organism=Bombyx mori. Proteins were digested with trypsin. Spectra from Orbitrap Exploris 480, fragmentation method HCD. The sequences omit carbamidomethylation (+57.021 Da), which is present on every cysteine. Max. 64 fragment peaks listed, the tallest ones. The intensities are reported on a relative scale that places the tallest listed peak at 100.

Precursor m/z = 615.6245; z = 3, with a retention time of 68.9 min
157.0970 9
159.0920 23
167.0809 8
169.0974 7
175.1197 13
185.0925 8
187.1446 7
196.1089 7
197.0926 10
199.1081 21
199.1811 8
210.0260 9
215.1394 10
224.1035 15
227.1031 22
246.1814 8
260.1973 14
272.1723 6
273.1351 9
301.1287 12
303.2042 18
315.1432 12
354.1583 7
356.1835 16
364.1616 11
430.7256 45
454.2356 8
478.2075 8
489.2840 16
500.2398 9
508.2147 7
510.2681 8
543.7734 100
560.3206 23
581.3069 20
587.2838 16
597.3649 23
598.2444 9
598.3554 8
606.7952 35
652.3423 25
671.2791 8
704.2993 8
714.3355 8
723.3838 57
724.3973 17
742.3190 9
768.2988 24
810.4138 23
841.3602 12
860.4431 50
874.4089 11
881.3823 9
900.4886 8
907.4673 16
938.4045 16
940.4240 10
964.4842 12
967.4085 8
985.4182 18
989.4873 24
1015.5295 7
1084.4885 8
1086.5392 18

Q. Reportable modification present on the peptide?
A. Yes, specifically oxidation on M1 and deamidation on N3.

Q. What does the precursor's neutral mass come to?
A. That works out to 1843.852 Da: (m/z − 1.00728) × 3.

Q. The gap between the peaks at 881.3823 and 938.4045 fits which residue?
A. Measured gap 57.0222 versus residue mass 57.0215: a match to glycine (G).

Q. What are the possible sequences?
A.
1. M[Oxidation]RN[Deamidated]GYELGPSAAASFTR 0.95

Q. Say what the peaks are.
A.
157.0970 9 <n/a>
159.0920 23 <n/a>
167.0809 8 <n/a>
169.0974 7 <n/a>
175.1197 13 <y1>
185.0925 8 <n/a>
187.1446 7 <n/a>
196.1089 7 <n/a>
197.0926 10 <n/a>
199.1081 21 <n/a>
199.1811 8 <n/a>
210.0260 9 <n/a>
215.1394 10 <n/a>
224.1035 15 <n/a>
227.1031 22 <n/a>
246.1814 8 <n/a>
260.1973 14 <n/a>
272.1723 6 <n/a>
273.1351 9 <n/a>
301.1287 12 <n/a>
303.2042 18 <n/a>
315.1432 12 <n/a>
354.1583 7 <n/a>
356.1835 16 <n/a>
364.1616 11 <n/a>
430.7256 45 <n/a>
454.2356 8 <y9++>
478.2075 8 <n/a>
489.2840 16 <n/a>
500.2398 9 <n/a>
508.2147 7 <n/a>
510.2681 8 <y4>
543.7734 100 <n/a>
560.3206 23 <n/a>
581.3069 20 <y5>
587.2838 16 <n/a>
597.3649 23 <n/a>
598.2444 9 <n/a>
598.3554 8 <n/a>
606.7952 35 <n/a>
652.3423 25 <y6>
671.2791 8 <n/a>
704.2993 8 <b6-CH4SO>
714.3355 8 <n/a>
723.3838 57 <y7>
724.3973 17 <n/a>
742.3190 9 <n/a>
768.2988 24 <b6>
810.4138 23 <y8>
841.3602 12 <n/a>
860.4431 50 <n/a>
874.4089 11 <b8-CH4SO>
881.3823 9 <b7>
900.4886 8 <n/a>
907.4673 16 <y9>
938.4045 16 <b8>
940.4240 10 <n/a>
964.4842 12 <y10>
967.4085 8 <n/a>
985.4182 18 <n/a>
989.4873 24 <n/a>
1015.5295 7 <n/a>
1084.4885 8 <n/a>
1086.5392 18 <n/a>

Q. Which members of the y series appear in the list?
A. y1, y4, y5, y6, y7, y8, y9 and y10.

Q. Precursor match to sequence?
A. m/z (calc) = 615.6247; error = -0.3 ppm.

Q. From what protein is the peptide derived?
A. Proteasome subunit beta (A0A8R2ALT7), residues 74 to 90.

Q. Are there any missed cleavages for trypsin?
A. Missed cleavages: 1; C-terminal to R2.